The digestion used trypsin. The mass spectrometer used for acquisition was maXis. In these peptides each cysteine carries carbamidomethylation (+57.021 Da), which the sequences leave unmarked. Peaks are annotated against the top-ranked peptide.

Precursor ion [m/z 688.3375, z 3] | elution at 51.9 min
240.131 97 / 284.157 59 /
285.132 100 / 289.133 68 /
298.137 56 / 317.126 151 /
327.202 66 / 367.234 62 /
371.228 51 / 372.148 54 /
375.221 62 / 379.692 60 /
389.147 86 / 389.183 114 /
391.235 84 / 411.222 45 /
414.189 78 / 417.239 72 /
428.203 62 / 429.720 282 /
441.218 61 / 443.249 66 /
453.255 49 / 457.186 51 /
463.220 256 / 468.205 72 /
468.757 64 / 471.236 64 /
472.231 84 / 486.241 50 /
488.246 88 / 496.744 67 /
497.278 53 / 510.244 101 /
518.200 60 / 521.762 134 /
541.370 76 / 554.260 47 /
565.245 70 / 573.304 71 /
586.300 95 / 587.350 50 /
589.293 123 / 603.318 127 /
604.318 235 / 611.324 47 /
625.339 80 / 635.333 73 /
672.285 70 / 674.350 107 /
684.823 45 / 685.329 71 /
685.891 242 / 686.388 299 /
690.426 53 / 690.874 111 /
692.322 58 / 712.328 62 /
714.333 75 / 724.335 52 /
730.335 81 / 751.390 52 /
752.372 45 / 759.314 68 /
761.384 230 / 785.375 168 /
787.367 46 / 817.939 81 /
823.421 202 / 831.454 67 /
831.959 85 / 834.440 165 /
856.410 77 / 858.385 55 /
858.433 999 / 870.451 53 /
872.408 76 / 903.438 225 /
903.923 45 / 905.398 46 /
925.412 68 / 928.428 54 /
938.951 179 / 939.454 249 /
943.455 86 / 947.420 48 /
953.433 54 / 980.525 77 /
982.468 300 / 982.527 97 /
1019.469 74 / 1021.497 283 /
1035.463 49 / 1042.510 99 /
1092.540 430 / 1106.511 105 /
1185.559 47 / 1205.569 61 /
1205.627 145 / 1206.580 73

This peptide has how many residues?
The peptide is 19 residues long.

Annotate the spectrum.
391.24 y3 +MLK
603.32 y5 +PD
674.35 y6 +A
761.38 y7 +S
858.43 y8 +P
429.72 y8^2+
1021.50 y9 +Y
1092.54 y10 +A
1205.63 y11 +I
823.42 y15^2+
903.44 y16^2+ +C
938.95 y17^2+ +A
982.47 y18^2+ +S
858.39 b8
486.24 b9^2+ +I
1042.51 b10 +A
521.76 b10^2+
1205.57 b11 +Y
488.25 y4-H2O
240.13 b3-H2O
457.19 b5-H2O
317.13 internal-CGV
468.21 internal-PSAPD
939.45 y17^2+ isotope
1206.58 b11 isotope

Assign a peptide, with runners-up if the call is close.
VSACGVFHIAYPSAPDMLK
Est. probability: 0.90

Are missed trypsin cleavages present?
No site was missed.

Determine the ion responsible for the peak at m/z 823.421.
m/z 823.421 is due to y15^2+, that is, the last 15 residues (GVFHIAYPSAPDMLK), charge 2+.

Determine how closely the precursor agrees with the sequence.
The theoretical m/z is 688.3411, which gives an error of -5.3 ppm.